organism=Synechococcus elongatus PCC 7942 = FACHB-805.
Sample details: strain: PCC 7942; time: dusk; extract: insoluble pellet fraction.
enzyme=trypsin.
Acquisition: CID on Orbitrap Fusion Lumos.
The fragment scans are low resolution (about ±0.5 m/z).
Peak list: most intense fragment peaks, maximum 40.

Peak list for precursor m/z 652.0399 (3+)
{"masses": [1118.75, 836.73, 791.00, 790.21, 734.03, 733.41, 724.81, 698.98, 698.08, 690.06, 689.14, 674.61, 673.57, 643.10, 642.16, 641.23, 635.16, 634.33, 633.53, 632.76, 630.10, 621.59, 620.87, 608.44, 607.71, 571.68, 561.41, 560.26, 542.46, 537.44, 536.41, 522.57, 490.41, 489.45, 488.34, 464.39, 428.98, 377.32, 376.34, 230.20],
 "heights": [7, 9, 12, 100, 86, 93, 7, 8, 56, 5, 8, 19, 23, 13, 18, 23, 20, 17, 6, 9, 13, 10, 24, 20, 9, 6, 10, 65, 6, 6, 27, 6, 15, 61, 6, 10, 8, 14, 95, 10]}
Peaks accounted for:
376.34 → y1
489.45 → y2
673.57 → y4
836.73 → y5
464.39 → b2
560.26 → b9(2+)
698.08 → b11(2+)
733.41 → b12(2+)
790.21 → b13(2+)
542.46 → y3-H2O
641.23 → y10(2+) or b10(2+)
377.32 → y1+i
490.41 → y2+i
Sequence: (tmt)-SFPLSGGNEYLALK(tmt) (prob. 99%)
Molecular formula: C85[13C]8H146N18[15N]2O25 | Intensity explained: 59% | From protein: Bicarbonate transport ATP-binding protein CmpC (cmpC, Q55107) | Protein positions: 13-26 | Precursor neutral mass: 1953.098 Da | Order taken from the database: S1-F2, P3-E9